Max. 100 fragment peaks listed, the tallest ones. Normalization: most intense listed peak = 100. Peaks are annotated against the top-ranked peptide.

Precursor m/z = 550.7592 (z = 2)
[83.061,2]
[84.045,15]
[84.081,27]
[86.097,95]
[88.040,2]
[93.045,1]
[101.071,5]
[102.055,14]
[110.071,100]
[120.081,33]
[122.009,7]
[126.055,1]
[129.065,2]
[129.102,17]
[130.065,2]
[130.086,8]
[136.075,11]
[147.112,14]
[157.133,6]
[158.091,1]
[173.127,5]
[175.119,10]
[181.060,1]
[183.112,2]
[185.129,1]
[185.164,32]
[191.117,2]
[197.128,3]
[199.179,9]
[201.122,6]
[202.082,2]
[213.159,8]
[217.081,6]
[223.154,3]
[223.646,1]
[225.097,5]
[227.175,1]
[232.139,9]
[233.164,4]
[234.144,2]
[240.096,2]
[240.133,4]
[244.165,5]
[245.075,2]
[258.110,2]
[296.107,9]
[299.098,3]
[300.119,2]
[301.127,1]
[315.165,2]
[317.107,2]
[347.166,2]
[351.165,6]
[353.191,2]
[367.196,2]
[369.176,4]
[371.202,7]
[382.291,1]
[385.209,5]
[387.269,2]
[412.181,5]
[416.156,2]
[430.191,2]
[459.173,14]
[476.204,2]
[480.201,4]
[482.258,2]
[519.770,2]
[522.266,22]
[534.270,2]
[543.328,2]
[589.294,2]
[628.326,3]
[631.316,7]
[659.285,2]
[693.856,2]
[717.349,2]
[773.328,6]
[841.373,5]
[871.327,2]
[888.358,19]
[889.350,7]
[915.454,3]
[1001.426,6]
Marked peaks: 147.112 [y1 +K], 296.107 [y2 +C(mmts)], 459.173 [y3 +Y], 659.285 [y5 +SI], 773.328 [y6 +N], 888.358 [y7 +D], 1001.426 [y8 +L], 213.159 [b2 +VL], 129.102 [y1-H2O], 130.086 [y1-NH3], 871.327 [y7-NH3], 185.164 [a2], 299.098 [DNS-H2O internal], 315.165 [NSI internal], 317.107 [DNS internal], 430.191 [LDNS internal], 84.081 [Imm-K-NH3], 86.097 [Imm-L/I], 88.040 [Imm-D], 136.075 [Imm-Y]
Suggested sequence: VLDNSIYC(mmts)K (prob. 99%)
Formula: C47H77N11O15S2
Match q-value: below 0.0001
Source protein: Importin beta-like protein KAP122 (KAP122, P32767)
Taxon: Saccharomyces cerevisiae
Measured neutral mass: 1099.504 Da

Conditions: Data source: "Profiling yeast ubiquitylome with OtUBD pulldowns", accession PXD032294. The biological source of the sample is Saccharomyces cerevisiae. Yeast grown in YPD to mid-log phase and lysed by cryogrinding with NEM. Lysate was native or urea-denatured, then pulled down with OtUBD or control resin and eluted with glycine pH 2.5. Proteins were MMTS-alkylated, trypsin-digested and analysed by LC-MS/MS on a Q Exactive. Recorded for this sample: material: whole cell lysate, affinity pulldown eluate; medium: YPD; time: mid-exponential phase. The protein sample was treated with trypsin for digestion. The spectra were recorded on Q Exactive.